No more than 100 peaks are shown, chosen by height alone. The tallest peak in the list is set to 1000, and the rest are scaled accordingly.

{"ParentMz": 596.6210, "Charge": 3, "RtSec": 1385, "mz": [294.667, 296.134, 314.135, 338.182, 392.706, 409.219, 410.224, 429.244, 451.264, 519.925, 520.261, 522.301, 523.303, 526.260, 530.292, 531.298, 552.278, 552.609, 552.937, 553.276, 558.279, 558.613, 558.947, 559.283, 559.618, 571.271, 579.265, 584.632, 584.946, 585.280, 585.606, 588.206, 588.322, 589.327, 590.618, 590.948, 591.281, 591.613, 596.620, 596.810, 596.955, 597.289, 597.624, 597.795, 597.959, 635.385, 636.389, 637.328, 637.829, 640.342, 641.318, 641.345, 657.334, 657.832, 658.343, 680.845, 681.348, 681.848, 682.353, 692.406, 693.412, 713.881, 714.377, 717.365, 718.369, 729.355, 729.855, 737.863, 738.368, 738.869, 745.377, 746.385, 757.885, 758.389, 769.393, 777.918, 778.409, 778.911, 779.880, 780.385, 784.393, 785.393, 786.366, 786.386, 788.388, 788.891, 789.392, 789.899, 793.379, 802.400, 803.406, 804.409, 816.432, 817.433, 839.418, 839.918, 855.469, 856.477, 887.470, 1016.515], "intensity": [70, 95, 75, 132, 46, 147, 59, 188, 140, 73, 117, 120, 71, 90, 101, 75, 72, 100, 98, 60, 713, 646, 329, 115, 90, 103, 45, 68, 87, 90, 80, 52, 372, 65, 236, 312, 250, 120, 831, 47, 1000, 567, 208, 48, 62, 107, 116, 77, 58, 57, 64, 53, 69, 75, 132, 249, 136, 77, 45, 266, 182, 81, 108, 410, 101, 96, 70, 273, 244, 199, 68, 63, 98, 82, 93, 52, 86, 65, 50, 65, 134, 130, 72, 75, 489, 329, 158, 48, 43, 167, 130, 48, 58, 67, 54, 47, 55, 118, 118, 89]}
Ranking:
- DPTNSEKEAVEHIYR (prob. 99%)
Elemental formula: C76H118N22O28 | Calculated mass: 1786.8486 Da | Precursor error: -4.1 ppm | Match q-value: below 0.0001 | Measured neutral mass: 1786.841 Da | Residues the ladder does not order: E6-K7, Y14-R15
Marked peaks:
ion	m/z
parent+++ isotope	596.955
parent+++	596.620
y14+++	558.279
y14+++ isotope	558.613
parent+++ 2nd isotope	597.289
y13++	788.388
y5+	717.365
y4+	588.322
y14+++ 2nd isotope	558.947
y13++ isotope	788.891
parent-NH3+++	590.948
y12++	737.863
parent-NH3+++ isotope	591.281
y11++	680.845
y12++ isotope	738.368
parent-H2O+++	590.618
parent+++ 3rd isotope	597.624
y12++ 2nd isotope	738.869
y13++ 2nd isotope	789.392
y3+	451.264
y11++ isotope	681.348
y2+	338.182
parent-NH3+++ 2nd isotope	591.613
y7+	887.470
y14+++ 3rd isotope	559.283
y5+ isotope	718.369
y12-NH3++	729.355
y8+	1016.515
y11++ 2nd isotope	681.848
y10++	637.328
b3+	314.135
y4++	294.667
y12-NH3++ isotope	729.855
y4+ isotope	589.327
y13-NH3++ isotope	780.385
y10++ isotope	637.829
y6+	816.432
y13-NH3++	779.880
y13++ 3rd isotope	789.899
y11++ 3rd isotope	682.353

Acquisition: Species sampled: Flavobacterium sp. F52. The sample: material: whole cells; medium: minimal A medium with glucose. Proteolysis was carried out with trypsin. Which instrument? Orbitrap Fusion.